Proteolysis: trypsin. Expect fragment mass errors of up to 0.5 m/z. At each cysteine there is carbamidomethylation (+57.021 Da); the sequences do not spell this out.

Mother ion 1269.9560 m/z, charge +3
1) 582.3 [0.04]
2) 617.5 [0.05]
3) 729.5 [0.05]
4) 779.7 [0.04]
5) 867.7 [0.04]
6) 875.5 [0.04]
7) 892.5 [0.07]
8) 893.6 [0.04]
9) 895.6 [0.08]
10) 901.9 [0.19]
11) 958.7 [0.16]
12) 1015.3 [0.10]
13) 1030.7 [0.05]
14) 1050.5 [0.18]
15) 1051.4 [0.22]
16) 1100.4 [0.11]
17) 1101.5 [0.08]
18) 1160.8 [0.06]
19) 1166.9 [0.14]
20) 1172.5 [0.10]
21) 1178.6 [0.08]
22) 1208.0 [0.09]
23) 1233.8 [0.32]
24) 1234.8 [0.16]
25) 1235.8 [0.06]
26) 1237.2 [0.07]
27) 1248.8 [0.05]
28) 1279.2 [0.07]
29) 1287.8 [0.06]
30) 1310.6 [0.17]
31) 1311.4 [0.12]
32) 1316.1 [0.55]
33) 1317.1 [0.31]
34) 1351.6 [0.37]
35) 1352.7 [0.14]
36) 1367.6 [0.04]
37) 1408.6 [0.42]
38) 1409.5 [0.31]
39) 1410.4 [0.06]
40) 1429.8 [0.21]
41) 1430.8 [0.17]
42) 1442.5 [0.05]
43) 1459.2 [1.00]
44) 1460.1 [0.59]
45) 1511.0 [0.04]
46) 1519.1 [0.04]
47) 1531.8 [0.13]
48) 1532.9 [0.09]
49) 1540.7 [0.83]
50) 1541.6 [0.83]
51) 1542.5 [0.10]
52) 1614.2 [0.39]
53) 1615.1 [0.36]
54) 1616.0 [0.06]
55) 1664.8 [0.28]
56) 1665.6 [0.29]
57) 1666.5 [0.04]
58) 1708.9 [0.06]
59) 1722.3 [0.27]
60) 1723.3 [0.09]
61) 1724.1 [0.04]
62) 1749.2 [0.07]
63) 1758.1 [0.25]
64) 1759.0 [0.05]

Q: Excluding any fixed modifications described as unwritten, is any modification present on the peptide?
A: None.

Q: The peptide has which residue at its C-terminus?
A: Residue: arginine (R).

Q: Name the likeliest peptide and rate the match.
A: YMADTFYTNAGCTLVALNPFKPVPQLYSPELMR, 99%

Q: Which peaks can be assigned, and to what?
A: y10 (1233.8), y10(2+) (617.5), y12 +PV (1429.8), y13(2+) +K (779.7), y16(2+) +NPF (958.7), y17(2+) +L (1015.3), y18(2+) +A (1050.5), y19(2+) +V (1100.4), y23(2+) (1316.1), y24(2+) +A (1351.6), y25(2+) +N (1408.6), y26(2+) +T (1459.2), y27(2+) +Y (1540.7), y28(2+) +F (1614.2), y29(2+) +T (1664.8), y30(2+) +D (1722.3), b5 (582.3), b6 +F (729.5), b7 +Y (892.5), b10 +TNA (1178.6), b15 (1708.9), a12 (1367.6), y27-17(2+) or y27-18(2+) (1531.8), b7 iso1 (893.6), y10 iso1 (1234.8), y12 iso1 (1430.8)

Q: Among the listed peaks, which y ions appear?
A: y10, y12, y13, y16, y17, y18, y19, y23, y24, y25, y26, y27, y28, y29 and y30.

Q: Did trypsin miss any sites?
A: There are none.

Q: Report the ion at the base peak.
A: The ion y26(2+) gives the peak at m/z 1459.2; it corresponds to the last 26 residues (TNAGCTLVALNPFKPVPQLYSPELMR), charge 2+.